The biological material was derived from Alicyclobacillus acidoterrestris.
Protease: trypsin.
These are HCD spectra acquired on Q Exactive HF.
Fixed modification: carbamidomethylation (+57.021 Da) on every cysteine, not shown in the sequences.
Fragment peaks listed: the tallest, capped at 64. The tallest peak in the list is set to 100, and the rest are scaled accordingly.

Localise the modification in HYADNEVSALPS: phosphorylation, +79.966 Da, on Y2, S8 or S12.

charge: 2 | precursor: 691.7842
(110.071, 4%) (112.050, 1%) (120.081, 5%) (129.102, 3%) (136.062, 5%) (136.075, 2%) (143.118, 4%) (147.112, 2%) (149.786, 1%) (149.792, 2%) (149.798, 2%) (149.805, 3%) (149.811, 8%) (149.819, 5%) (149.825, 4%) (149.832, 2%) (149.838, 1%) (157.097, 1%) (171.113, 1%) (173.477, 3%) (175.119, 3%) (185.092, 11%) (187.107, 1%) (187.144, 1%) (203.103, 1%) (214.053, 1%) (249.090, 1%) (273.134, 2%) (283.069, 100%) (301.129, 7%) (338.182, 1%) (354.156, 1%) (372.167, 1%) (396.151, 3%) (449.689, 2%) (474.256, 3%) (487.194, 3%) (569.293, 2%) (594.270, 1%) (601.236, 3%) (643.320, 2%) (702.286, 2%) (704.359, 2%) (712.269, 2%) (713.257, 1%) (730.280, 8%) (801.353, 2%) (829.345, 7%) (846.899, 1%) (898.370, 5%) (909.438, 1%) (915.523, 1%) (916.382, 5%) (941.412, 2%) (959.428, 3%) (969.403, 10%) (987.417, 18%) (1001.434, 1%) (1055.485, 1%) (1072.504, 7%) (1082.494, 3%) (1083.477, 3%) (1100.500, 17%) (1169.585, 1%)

It is S12, and not S8, that fits y2 at 283.069, b9 at 987.417 and b10 at 1100.500. Localization to S12 is in line with y2 at 283.069, b9 at 987.417 and b10 at 1100.500; localization to Y2 is not. The modification lies on S12, hence HYADNEVSALPS[+79.9663].

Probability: 0.99
Peak assignments:
110.071  immonium H
136.075  immonium Y
185.092  y2-H3PO4
187.107  internal VS
273.134  a2
283.069  y2
301.129  b2
354.156  b3-H2O
372.167  b3
396.151  y3
449.689  b8-H2O^2
487.194  b4
601.236  b5
702.286  a6
712.269  b6-H2O
713.257  b6-NH3
730.280  b6
801.353  a7
829.345  b7
898.370  b8-H2O
916.382  b8
959.428  a9
969.403  b9-H2O
987.417  b9
1072.504  a10
1082.494  b10-H2O
1083.477  b10-NH3
1100.500  b10